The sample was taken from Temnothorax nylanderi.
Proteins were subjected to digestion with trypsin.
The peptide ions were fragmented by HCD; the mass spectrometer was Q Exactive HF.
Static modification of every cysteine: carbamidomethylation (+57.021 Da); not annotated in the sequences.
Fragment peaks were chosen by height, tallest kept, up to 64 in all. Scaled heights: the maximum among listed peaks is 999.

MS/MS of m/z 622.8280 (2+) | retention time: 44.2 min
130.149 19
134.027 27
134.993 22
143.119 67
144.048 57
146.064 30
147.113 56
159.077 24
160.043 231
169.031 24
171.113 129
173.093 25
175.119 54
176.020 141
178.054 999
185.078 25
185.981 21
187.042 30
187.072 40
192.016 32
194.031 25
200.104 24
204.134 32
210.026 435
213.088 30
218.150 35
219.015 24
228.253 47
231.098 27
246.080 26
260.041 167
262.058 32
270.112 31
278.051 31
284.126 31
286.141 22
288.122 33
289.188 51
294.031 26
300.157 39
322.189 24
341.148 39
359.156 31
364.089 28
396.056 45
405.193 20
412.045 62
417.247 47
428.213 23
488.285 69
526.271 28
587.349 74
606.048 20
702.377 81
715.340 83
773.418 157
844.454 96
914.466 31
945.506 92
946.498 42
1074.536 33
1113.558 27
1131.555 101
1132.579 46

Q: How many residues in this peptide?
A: A total of 13 residues.

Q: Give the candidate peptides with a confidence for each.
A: IGETAADVAQAAK
Confidence: high

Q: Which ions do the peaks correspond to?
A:
147.113  y1 +K
218.150  y2 +A
289.188  y3 +A
417.247  y4 +Q
488.285  y5 +A
587.349  y6 +V
702.377  y7 +D
773.418  y8 +A
844.454  y9 +A
945.506  y10 +T
1074.536  y11 +E
1131.555  y12 +G
171.113  b2 +IG
300.157  b3 +E
1113.558  y12-H2O
143.119  a2
286.141  int(ADV)
288.122  int(GET)
359.156  int(GETA)

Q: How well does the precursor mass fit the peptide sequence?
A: The error is +0.5 ppm relative to the theoretical m/z of 622.8277.

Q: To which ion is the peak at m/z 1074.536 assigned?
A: The peak at m/z 1074.536 belongs to y11, i.e. the last 11 residues (ETAADVAQAAK), charge 1+.